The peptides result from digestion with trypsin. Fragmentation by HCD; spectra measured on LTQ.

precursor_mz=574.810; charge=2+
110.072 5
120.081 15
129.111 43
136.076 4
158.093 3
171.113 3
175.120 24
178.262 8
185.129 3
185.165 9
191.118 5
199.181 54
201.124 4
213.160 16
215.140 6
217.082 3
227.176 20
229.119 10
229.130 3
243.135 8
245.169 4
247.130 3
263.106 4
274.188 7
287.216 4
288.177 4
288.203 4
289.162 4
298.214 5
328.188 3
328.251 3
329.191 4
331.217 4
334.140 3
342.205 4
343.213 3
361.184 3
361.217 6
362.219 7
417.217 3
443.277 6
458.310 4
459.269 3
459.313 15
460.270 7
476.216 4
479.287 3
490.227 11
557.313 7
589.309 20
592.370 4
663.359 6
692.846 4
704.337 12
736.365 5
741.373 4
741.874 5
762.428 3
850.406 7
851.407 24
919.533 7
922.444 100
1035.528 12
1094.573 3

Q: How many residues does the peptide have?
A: 9 amino acid residues.

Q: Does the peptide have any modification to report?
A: No modifications to list.

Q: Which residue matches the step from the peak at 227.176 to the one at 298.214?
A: The gap equals 71.038 and corresponds to alanine (A), which has a residue mass of 71.037.

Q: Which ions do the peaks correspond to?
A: 175.120 is y1 +R, 274.188 is y2 +V, 589.309 is y4 +WE, 704.337 is y5 +D, 851.407 is y6 +F, 922.444 is y7 +A, 1035.528 is y8 +I, 227.176 is b2 +II, 298.214 is b3 +A, 158.093 is y1-NH3, 199.181 is a2, 185.129 is internal IA, 201.124 is internal EV-CO, 229.119 is internal EV, 334.140 is internal AFD, 120.081 is immonium F

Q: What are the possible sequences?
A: IIAFDWEVR (99%)

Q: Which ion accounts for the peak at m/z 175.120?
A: m/z 175.120: y1, the last residue (R), charge 1+.